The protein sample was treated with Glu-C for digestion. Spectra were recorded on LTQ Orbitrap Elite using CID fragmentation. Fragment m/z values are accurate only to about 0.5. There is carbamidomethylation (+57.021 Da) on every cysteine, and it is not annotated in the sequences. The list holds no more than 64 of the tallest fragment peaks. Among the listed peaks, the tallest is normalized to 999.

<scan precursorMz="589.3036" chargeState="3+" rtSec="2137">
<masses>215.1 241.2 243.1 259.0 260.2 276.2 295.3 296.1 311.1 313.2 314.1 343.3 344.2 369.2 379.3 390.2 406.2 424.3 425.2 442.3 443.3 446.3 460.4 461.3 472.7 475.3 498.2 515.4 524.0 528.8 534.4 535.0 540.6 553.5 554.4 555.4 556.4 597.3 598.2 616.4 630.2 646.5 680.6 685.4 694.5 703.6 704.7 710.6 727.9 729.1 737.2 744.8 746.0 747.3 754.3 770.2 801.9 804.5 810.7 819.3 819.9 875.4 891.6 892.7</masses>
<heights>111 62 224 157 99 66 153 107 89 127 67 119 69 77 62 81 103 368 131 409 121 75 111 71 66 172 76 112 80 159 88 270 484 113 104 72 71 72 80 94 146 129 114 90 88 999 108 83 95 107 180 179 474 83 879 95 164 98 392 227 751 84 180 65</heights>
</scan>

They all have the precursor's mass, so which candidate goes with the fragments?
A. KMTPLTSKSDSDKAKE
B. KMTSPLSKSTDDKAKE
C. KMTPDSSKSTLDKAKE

C, peptide KMTPDSSKSTLDKAKE. Matched b and y ions: 11 for A, 11 for B and 17 for C.

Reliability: near certain
Fragment annotation:
276.2,y2
446.3,y8^2+
475.3,y4
540.6,b15^3+
597.3,y11^2+
703.6,y6 or y13^2+
710.6,b13^2+
746.0,b14^2+
747.3,b7
754.3,y14^2+
804.5,y7
875.4,b8
891.6,y8
892.7,y8 iso1